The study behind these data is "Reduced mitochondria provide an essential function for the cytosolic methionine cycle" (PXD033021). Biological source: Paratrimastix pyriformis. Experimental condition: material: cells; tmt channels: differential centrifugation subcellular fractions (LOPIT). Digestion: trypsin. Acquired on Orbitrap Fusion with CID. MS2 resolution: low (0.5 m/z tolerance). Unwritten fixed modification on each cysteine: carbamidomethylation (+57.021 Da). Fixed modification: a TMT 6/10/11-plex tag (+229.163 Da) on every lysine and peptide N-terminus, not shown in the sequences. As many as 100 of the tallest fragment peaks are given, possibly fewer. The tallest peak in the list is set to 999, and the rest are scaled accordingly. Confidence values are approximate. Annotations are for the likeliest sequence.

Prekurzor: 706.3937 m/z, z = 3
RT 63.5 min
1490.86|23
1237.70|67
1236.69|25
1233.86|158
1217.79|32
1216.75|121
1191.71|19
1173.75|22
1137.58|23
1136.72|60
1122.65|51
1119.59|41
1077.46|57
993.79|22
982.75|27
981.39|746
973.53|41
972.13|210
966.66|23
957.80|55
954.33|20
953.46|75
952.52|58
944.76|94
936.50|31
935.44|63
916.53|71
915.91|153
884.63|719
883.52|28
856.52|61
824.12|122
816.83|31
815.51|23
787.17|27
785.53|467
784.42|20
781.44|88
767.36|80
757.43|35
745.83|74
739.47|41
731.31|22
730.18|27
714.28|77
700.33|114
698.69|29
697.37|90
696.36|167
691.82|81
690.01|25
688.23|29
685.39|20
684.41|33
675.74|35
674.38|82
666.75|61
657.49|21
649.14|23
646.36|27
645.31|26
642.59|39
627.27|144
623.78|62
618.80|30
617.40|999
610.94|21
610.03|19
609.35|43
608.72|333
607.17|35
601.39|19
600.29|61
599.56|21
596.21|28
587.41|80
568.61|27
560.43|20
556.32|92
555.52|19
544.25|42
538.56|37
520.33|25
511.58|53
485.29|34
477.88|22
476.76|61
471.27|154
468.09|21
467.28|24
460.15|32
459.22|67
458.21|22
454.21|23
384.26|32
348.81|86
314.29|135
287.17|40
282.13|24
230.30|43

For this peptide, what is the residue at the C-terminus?
Arginine, symbol R.

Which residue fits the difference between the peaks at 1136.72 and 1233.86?
The gap is 97.14, which matches proline (P), residue mass 97.05.

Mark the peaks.
287.17 b1
314.29 y5++ or b5++
384.26 b2
467.28 b3-H2O
471.27 y4
485.29 b3
520.33 y9++
556.32 b4
608.72 y11-H2O++ or y11-NH3++
617.40 y11++
627.27 y5 or b5
696.36 b6-H2O
697.37 b6-H2O M+1
700.33 precursor-H2O+++
714.28 b6
767.36 b7-H2O
781.44 y15++
785.53 b7
824.12 b15++
884.63 b8
915.91 y18++
952.52 y8
972.13 b18++
981.39 b9
1136.72 y10
1137.58 y10 M+1
1216.75 y11-NH3
1217.79 y11-NH3 M+1
1233.86 y11

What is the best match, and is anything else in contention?
GPTAASAVPPSPVERPQAR - 99%

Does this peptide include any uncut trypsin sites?
Missed sites: 0.

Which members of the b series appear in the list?
b1, b2, b3, b4, b6, b7, b8, b9, b15 and b18.

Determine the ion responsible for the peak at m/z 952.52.
The peak at m/z 952.52 is assigned to y8, which represents the last 8 residues (PVERPQAR), charge 1+.

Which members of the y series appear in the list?
y4, y8, y9, y10, y11, y15 and y18.